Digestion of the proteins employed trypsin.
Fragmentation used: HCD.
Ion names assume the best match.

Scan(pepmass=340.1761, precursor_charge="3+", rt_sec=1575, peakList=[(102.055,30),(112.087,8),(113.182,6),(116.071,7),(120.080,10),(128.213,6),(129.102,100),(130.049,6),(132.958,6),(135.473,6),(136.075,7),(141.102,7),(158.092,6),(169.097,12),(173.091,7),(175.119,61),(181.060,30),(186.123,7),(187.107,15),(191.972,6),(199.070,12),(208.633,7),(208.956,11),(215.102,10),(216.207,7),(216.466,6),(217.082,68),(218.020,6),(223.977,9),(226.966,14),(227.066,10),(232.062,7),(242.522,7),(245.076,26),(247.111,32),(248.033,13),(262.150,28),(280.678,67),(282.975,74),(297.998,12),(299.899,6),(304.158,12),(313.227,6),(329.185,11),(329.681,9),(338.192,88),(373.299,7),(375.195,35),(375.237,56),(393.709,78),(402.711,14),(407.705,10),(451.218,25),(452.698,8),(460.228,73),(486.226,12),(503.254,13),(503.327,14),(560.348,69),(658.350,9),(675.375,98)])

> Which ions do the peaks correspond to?
  102.055 E immonium
  112.087 R-NH3 immonium
  158.092 y1-NH3
  175.119 y1
  186.123 internal GK
  187.107 a2
  215.102 b2
  217.082 internal DE-CO
  227.066 internal DE-H2O
  245.076 internal DE
  262.150 y2
  280.678 y5++
  329.185 y6-H2O++
  329.681 y6-NH3++
  338.192 y6++
  375.237 y3
  393.709 y7-H2O++
  402.711 y7++
  451.218 y8-H2O++
  460.228 y8++
  503.327 y4
  560.348 y5
  658.350 y6-NH3
  675.375 y6

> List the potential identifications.
VDEN(+0.98)GKISR (0.99)

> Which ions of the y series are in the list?
y1, y2, y3, y4, y5, y6, y7 and y8.

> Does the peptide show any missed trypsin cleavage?
1 (after K6).

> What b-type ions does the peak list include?
b2.

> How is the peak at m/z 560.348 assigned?
You are looking at y5 at m/z 560.348, which corresponds to the last 5 residues (GKISR), charge 1+.